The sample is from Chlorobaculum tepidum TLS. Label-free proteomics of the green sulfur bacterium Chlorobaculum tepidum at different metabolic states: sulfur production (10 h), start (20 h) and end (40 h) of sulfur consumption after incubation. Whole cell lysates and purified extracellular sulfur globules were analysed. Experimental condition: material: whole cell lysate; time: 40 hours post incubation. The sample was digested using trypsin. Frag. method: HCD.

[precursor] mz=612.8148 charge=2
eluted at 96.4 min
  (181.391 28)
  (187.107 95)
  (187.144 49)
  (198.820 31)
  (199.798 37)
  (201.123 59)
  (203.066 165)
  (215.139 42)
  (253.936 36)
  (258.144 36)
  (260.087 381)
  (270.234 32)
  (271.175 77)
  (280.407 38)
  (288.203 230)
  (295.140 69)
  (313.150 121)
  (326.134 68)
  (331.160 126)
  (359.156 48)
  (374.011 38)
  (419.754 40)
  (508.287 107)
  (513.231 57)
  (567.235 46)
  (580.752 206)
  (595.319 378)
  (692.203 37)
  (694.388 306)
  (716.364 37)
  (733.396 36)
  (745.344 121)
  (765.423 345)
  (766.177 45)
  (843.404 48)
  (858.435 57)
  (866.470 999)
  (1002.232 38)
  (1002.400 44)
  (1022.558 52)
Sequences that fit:
#1 SDGVTAVSGYLR - 0.99
Modified residues: none
Formula: C52H85N15O19
Precursor mass error: +0.4 ppm
Bonds covered: 8 of 11
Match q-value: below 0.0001
From protein: Glycosyl transferase (CT0548, Q8KEY4)
Labelled peaks: 288.203: y2, 508.287: y4, 595.319: y5, 694.388: y6, 765.423: y7, 866.470: y8, 1022.558: y10, 203.066: b2, 260.087: b3, 359.156: b4, 271.175: y2-17, 513.231: b6-18, 331.160: a4, 187.107: int. VS, 201.123: int. VT, 258.144: int. GVT